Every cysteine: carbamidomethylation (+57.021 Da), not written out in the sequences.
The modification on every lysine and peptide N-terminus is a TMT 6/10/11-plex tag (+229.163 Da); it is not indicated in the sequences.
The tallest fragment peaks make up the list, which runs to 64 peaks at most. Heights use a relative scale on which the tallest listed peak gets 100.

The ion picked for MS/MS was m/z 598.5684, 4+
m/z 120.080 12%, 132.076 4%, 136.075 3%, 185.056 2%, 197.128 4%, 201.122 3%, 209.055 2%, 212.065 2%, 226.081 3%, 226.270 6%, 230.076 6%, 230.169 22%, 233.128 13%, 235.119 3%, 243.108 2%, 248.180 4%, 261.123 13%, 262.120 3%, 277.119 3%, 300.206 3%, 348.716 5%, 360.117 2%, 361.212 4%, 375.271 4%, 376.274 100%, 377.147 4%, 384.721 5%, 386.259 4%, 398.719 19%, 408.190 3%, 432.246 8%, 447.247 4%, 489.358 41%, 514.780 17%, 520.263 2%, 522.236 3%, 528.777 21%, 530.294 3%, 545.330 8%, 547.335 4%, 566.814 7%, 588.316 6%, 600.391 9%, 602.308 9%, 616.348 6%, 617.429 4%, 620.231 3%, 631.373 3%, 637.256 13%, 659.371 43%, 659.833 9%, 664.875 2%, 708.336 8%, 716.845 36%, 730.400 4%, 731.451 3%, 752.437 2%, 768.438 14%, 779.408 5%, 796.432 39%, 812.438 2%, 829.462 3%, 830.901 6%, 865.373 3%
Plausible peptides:
1. MALNHPYFNDLDNQIK, near certain, 99%
Formula: C102[13C]8H169N25[15N]2O30S
Calculated monoisotopic mass: 2390.2458 Da
Precursor error: -0.6 ppm
Matched intensity: 78%
Cleavages seen: 12 of 15
From protein: Cyclin-dependent kinase 1 (CDK1, P06493)
Position in protein: 280-295
Protein's organism: Homo sapiens
Precursor neutral mass: 2390.244 Da
Order not shown by the fragments: N9-D10, L11-D12, N13-Q14
Fragment matches: 120.080 -> F immonium | 136.075 -> Y immonium | 230.076 -> internal ND | 230.169 -> cleaved tag | 233.128 -> internal PY-CO | 235.119 -> internal HP | 243.108 -> internal NQ | 261.123 -> internal PY | 361.212 -> b1 | 376.274 -> y1 | 377.147 -> internal FND | 398.719 -> b5++ | 408.190 -> internal PYF | 432.246 -> b2 | 447.247 -> b6++ | 489.358 -> y2 | 520.263 -> b7-NH3++ | 522.236 -> internal PYFN | 528.777 -> b7++ | 545.330 -> b3 | 600.391 -> y3-NH3 | 602.308 -> b8++ | 631.373 -> a4 | 637.256 -> internal PYFND | 659.371 -> b4 | 708.336 -> b10-NH3++ | 716.845 -> b10++ | 768.438 -> a5 | 779.408 -> b5-NH3 | 796.432 -> b5 | 829.462 -> y5-NH3 | 830.901 -> b12++

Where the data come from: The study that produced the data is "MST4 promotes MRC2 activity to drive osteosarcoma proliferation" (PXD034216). Sample: Homo sapiens. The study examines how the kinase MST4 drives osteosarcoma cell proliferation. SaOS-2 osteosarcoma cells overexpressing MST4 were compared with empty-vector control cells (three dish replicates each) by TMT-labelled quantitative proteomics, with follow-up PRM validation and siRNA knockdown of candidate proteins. Protease for the digest: trypsin. Spectra were recorded on Orbitrap Fusion using HCD fragmentation.